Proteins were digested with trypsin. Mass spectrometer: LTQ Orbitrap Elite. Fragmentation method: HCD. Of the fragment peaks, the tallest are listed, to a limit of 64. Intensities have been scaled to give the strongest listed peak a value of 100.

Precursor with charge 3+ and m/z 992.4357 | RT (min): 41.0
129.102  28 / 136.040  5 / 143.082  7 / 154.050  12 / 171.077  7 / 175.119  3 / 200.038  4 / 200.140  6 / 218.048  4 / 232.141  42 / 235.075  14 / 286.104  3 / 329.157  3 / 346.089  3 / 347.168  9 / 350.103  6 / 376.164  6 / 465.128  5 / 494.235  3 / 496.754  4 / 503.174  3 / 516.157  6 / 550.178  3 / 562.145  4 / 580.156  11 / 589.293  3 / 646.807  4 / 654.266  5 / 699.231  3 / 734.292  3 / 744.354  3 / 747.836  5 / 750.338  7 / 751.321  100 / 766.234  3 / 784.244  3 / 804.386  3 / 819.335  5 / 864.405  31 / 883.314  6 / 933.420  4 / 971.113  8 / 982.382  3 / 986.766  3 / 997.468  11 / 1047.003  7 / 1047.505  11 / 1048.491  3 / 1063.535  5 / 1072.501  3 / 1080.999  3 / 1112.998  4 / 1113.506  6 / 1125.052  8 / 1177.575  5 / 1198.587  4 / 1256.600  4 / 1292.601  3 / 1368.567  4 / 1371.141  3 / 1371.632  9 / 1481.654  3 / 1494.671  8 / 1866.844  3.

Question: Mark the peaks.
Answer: {"y6": 751.321, "y2": 232.141, "y7": 864.405, "b2": 235.075, "y18(2+) M+1": 1047.505, "b5": 580.156, "y17(2+)": 997.468, "y3": 347.168, "precursor-CH4SO(3+)": 971.113, "y20(2+)": 1125.052, "y13": 1494.671, "y18(2+)": 1047.003, "b2-CH4SO": 171.077, "y6(2+)": 376.164, "b20(2+) M+1": 1113.506, "b5-CH4SO": 516.157, "int(AK)": 200.140, "b3": 350.103, "b8": 883.314, "b4": 465.128, "y9": 1063.535, "y5": 654.266, "y10": 1177.575, "y13(2+)": 747.836, "b5-H2O": 562.145, "y16(2+)": 933.420, "b12": 1368.567, "y8(2+)": 496.754, "y11(2+)": 646.807, "b20(2+)": 1112.998, "y21(2+)": 1198.587, "y11": 1292.601, "y1": 175.119, "int(DDD)": 346.089, "y6-NH3": 734.292, "y4": 494.235, "b3-CH4SO": 286.104, "b7": 784.244, "y14(2+)": 804.386, "y3-H2O": 329.157, "b13": 1481.654, "precursor-NH3(3+)": 986.766, "y10(2+)": 589.293, "b7-H2O": 766.234, "b9": 982.382}

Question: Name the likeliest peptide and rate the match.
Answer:
1. SM[+15.9949]DDDFGVVKEEISDDNAKLPC[+57.0215]FN[+0.9840]GR	99%

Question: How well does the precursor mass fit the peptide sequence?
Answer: That is an error of -3.6 ppm, since the calculated m/z is 992.4393.